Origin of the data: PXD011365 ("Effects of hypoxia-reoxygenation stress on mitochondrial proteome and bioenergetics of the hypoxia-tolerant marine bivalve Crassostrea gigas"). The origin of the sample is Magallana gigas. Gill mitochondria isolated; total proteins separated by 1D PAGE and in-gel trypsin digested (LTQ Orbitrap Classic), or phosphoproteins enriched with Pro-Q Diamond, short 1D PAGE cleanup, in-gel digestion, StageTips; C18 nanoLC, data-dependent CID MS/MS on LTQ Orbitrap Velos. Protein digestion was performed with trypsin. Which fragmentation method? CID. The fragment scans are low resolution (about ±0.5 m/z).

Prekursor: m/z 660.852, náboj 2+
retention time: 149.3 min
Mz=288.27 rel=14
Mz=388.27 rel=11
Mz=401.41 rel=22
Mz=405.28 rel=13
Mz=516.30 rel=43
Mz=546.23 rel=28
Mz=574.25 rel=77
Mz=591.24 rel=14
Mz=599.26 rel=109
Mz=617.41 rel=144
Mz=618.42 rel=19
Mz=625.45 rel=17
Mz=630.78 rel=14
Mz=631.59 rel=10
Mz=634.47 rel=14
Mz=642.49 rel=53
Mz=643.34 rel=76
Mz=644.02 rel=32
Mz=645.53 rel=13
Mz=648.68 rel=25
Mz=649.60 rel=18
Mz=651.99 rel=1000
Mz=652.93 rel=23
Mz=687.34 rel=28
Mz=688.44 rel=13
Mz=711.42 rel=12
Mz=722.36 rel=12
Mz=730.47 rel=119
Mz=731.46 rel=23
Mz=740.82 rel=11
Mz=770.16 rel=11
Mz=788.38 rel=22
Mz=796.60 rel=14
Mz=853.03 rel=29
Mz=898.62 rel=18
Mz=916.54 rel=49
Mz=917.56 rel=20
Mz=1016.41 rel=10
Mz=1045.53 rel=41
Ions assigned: y3 (401.41) | y4 (516.30) | b4-NH3 (574.25) | y5-H2O (599.26) | y5 (617.41) | y5 13C (618.42) | precursor-H2O^2+ (651.99) | b5-NH3 (687.34) | b5-NH3 13C (688.44) | y6 (730.47) | y6 13C (731.46) | b6-NH3 (788.38) | y7 (916.54) | y7 13C (917.56) | y8 (1045.53)
Possible identities:
#1 QFEWLTDIIR: confident, 99%
Elemental formula: C62H93N15O17 | Bonds covered: 6 of 9 | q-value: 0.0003 | Precursor neutral mass: 1319.689 Da